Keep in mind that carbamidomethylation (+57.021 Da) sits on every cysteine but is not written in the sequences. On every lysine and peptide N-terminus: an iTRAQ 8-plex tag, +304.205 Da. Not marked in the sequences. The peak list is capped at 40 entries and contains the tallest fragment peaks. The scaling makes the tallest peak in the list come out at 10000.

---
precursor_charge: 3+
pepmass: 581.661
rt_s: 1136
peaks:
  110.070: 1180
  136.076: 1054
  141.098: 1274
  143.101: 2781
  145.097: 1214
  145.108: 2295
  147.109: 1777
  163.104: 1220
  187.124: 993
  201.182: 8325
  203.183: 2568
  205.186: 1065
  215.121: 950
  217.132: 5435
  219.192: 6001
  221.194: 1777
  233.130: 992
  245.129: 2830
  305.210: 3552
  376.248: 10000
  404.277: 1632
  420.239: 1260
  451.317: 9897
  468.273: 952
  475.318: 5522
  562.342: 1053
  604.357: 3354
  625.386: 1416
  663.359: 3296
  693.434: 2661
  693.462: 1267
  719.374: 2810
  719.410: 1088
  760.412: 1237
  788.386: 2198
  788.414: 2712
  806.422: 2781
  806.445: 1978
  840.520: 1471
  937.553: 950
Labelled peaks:
217.132  int PF-CO
245.129  int PF
305.210  intact tag
376.248  b1
451.317  y1
475.318  b2
562.342  y2-H2O
604.357  b3
693.434  y3
719.374  b4
788.414  b5-H2O
806.422  b5
840.520  y4
937.553  y5
First choice: AVEN[Deamidated]SPFLEK - secure, 99%
Mods: deamidation on N4
Calculated mass: 1741.9712 Da
Matched intensity: 52%
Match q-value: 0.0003

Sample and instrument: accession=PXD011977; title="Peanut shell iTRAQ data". The specimen is from Arachis hypogaea. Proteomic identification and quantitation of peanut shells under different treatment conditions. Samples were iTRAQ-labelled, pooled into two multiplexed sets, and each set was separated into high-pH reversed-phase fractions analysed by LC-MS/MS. The sample: run type: fraction series; material: shell; extract: high-pH reversed-phase peptide fraction; itraq channels: mixed treatment conditions. Enzymatic digestion was performed using trypsin. What were the spectra measured on? TripleTOF 5600.